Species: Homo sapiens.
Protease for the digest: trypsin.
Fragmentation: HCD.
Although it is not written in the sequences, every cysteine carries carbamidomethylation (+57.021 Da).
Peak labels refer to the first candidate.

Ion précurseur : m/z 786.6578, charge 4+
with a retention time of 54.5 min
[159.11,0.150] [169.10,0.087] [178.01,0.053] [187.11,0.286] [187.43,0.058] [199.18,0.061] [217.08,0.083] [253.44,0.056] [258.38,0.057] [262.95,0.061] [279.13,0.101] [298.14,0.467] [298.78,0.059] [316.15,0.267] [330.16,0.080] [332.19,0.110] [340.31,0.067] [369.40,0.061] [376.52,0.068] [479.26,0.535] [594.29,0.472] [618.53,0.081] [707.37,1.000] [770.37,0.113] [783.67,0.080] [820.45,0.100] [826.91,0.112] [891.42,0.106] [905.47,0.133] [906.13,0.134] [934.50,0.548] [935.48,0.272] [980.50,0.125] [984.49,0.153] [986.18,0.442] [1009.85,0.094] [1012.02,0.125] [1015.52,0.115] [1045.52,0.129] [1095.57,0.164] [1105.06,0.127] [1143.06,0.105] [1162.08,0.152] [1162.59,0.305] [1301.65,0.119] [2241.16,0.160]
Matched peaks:
159.11	a2
169.10	b2-H2O
187.11	b2
217.08	SE internal
298.14	b3-H2O
316.15	b3
330.16	SEI internal
332.19	y3
479.26	y4
594.29	y5
707.37	y6
820.45	y7
905.47	y23+++
934.50	y8
984.49	b17++
986.18	y25+++
1045.52	y17++
1105.06	b19++
1143.06	y19-NH3++
1162.08	b20++
Match: VSEIINNAIVHYRDDLDLQNLIDFGQK picked at isotope +1
Estimated confidence: 0.90
PTMs: none
Elemental formula: C139H220N38O45
Monoisotopic mass: 3141.6095 Da
Explained intensity: 66%
From protein: Tetraspanin-33 (TSPAN33, Q86UF1)
Protein positions: 126-152
Species: Homo sapiens
Measured neutral mass: 3142.602 Da (M+1 peak)
Order taken from the database: V1-S2, I5-V10, H11-D17, L18-Q19, G25-K27